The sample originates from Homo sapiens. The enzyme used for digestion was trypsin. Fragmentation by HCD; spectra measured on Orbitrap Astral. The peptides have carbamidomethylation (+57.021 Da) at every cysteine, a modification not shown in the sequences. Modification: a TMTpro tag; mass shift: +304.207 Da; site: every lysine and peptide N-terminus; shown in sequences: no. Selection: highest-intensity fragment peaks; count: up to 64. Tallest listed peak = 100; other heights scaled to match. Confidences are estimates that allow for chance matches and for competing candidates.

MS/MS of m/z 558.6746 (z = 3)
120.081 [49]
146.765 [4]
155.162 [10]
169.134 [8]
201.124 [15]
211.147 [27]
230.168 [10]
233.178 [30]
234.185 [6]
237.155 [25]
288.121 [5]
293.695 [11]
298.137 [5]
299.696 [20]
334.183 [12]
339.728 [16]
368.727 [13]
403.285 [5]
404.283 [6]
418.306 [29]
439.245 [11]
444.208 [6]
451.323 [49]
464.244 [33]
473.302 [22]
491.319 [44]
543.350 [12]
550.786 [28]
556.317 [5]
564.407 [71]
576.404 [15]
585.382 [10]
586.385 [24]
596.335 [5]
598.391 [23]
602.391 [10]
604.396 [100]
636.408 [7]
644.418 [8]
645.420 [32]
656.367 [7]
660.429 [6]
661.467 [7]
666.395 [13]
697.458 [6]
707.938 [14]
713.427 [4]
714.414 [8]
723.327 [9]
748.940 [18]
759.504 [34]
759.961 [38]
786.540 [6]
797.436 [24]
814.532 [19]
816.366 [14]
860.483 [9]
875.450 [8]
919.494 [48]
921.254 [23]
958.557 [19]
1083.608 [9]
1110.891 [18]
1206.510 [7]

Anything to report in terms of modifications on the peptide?
No modification to report.

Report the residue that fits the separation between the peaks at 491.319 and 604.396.
For a gap of 113.077, the match is leucine or isoleucine (L/I), with residue mass 113.084.

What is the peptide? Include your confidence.
* VSLPLFDFK (prob. 99%)

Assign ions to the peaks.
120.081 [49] [F immonium]
146.765 [4] [?]
155.162 [10] [?]
169.134 [8] [?]
201.124 [15] [?]
211.147 [27] [?]
230.168 [10] [?]
233.178 [30] [?]
234.185 [6] [?]
237.155 [25] [?]
288.121 [5] [?]
293.695 [11] [?]
298.137 [5] [?]
299.696 [20] [y2++]
334.183 [12] [?]
339.728 [16] [?]
368.727 [13] [?]
403.285 [5] [?]
404.283 [6] [b1]
418.306 [29] [?]
439.245 [11] [?]
444.208 [6] [?]
451.323 [49] [y1]
464.244 [33] [?]
473.302 [22] [b2-H2O]
491.319 [44] [b2]
543.350 [12] [?]
550.786 [28] [?]
556.317 [5] [?]
564.407 [71] [?]
576.404 [15] [a3]
585.382 [10] [?]
586.385 [24] [b3-H2O]
596.335 [5] [?]
598.391 [23] [y2]
602.391 [10] [?]
604.396 [100] [b3]
636.408 [7] [?]
644.418 [8] [?]
645.420 [32] [?]
656.367 [7] [?]
660.429 [6] [?]
661.467 [7] [?]
666.395 [13] [?]
697.458 [6] [?]
707.938 [14] [?]
713.427 [4] [y3]
714.414 [8] [?]
723.327 [9] [?]
748.940 [18] [?]
759.504 [34] [?]
759.961 [38] [?]
786.540 [6] [a5]
797.436 [24] [?]
814.532 [19] [b5]
816.366 [14] [?]
860.483 [9] [y4]
875.450 [8] [?]
919.494 [48] [?]
921.254 [23] [?]
958.557 [19] [?]
1083.608 [9] [?]
1110.891 [18] [?]
1206.510 [7] [?]